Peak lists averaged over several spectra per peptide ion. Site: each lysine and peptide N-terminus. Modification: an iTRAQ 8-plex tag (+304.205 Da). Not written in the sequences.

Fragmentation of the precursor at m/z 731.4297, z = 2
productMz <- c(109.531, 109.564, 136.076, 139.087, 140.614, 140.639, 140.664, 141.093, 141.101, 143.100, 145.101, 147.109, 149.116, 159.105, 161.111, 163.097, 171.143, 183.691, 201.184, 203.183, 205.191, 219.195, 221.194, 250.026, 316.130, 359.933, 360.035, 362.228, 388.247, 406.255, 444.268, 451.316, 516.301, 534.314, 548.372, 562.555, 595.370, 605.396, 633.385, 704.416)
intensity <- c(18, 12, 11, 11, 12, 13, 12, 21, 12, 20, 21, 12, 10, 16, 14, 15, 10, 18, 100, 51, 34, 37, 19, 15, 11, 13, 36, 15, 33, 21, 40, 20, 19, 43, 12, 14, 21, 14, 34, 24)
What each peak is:
- y1, 451.316
- y3, 595.370
- b1, 406.255
- b2, 534.314
- b3, 633.385
- b4, 704.416
- b2-H2O, 516.301
- a3, 605.396
- imm(Y), 136.076
Sequence: TQVAYGSK
Reliability: confident
Runners-up: none
Formula: C51[13C]14H108N16[15N]2O19
Calculated mass: 1460.8449 Da
Explained intensity: 23%
Cleavages seen: 6 of 7
Species: Arabidopsis thaliana
Residues whose order the peaks leave open: G6-S7

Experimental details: Source organism: Arabidopsis thaliana. Fragmentation | HCD.